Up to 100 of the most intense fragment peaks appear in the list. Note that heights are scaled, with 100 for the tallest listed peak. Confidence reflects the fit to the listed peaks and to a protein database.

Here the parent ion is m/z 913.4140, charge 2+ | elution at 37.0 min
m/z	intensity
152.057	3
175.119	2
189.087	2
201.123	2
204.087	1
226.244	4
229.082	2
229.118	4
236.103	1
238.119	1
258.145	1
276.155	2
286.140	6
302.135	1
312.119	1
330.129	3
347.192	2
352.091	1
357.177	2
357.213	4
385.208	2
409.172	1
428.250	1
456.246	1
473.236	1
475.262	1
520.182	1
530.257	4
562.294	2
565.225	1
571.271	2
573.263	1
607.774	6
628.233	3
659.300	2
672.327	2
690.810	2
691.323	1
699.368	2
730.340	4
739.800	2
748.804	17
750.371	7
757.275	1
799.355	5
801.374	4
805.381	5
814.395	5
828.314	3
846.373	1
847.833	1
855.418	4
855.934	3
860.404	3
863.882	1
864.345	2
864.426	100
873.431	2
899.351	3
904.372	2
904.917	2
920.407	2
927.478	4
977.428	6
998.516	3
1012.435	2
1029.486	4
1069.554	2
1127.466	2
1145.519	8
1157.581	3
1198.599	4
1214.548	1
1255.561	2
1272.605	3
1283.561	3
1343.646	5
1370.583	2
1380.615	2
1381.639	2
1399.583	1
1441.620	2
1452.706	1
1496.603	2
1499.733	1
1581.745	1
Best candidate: VEGVADKDIAAEGGS[+79.9663]AEK [0.99]
Error: -0.4 ppm
Matched intensity: 66%
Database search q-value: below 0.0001
Neutral mass: 1824.813 Da
Order taken from the database: G13-S15, E17-K18
Fragment ions: {"y2": 276.155, "y3": 347.192, "y6": 628.233, "y7": 757.275, "y8": 828.314, "y9": 899.351, "y10": 1012.435, "y11": 1127.466, "y12": 1255.561, "y13": 1370.583, "y14": 1441.620, "y16^2+": 799.355, "y17^2+": 863.882, "b2": 229.118, "b3": 286.140, "b4": 385.208, "b5": 456.246, "b6": 571.271, "b7": 699.368, "b8": 814.395, "b9": 927.478, "b10": 998.516, "b11": 1069.554, "b12": 1198.599, "y5-H3PO4": 473.236, "y6-H3PO4": 530.257, "y7-H3PO4": 659.300, "y8-H3PO4": 730.340, "y9-H3PO4": 801.374, "y11-H3PO4": 1029.486, "y12-H3PO4": 1157.581, "y13-H3PO4": 1272.605, "y14-H3PO4": 1343.646, "y14-H3PO4^2+": 672.327, "y16-H3PO4": 1499.733, "y16-H3PO4^2+": 750.371, "b16-H3PO4": 1452.706, "b17-H3PO4": 1581.745, "a2": 201.123, "a3": 258.145, "a4": 357.213, "a5": 428.250, "prec-H3PO4^2+": 864.426, "int(EGVA)": 357.177}

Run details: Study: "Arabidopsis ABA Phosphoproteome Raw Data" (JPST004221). Species of origin: Arabidopsis thaliana. The study tracks how the Arabidopsis phosphoproteome responds to abscisic acid over time in shoots and roots. Two-week-old wild-type Col-0 seedlings were treated with 50 µM ABA for 0, 15, 30 and 90 min, with three independent biological replicates per condition. Recorded for this sample: strain: Col-0; genotype: wild type; material: shoot; treatment: abscisic acid (ABA); dose: 50 µM; time: 90 min; extract: phosphopeptide enrichment (HAMMOC). Proteolysis was carried out with trypsin. Spectra were acquired by HCD fragmentation; the instrument was Q Exactive.